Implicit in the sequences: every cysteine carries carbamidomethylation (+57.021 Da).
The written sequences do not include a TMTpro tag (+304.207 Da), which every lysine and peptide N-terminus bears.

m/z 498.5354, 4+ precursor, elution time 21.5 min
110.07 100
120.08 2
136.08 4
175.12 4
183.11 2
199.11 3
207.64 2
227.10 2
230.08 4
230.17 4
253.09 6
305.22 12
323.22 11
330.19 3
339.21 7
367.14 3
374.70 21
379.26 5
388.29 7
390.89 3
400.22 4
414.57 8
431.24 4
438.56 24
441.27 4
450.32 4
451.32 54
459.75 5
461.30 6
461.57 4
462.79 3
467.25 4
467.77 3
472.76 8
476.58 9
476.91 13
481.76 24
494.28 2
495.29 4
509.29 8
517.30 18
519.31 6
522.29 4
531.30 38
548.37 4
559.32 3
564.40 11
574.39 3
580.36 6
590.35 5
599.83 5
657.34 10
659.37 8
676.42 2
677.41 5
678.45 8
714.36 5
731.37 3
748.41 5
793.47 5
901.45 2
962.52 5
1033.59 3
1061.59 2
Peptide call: GRDDITVHDNIK, firm, 99%
Calculated monoisotopic mass: 1990.1093 Da | Error: +1.6 ppm | Bonds covered: 8 of 11 | Source protein: Glycoprotein endo-alpha-1,2-mannosidase-like protein (MANEAL, Q5VSG8) | Species: Homo sapiens | Order taken from the database: G1-D4
What each peak is: 110.07: Imm-H; 230.08: internal DN; 253.09: internal HD; 305.22: whole tag; 367.14: internal HDN; 374.70: b4^2+; 400.22: b8^3+; 431.24: b5^2+; 438.56: b9^3+; 451.32: y1; 472.76: b6-H2O^2+; 476.58: b10^3+; 476.91: b10^3+ M+1; 481.76: b6^2+; 494.28: parent-NH3^4+; 522.29: b7-H2O^2+; 531.30: b7^2+; 564.40: y2; 599.83: b8^2+; 657.34: b9^2+; 678.45: y3; 714.36: b10^2+; 731.37: b4-NH3; 793.47: y4; 962.52: b6; 1033.59: a7; 1061.59: b7

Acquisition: Sample organism: Homo sapiens. Experimental condition: material: cells. Protein digestion was performed with trypsin. For these spectra the fragmentation method was HCD.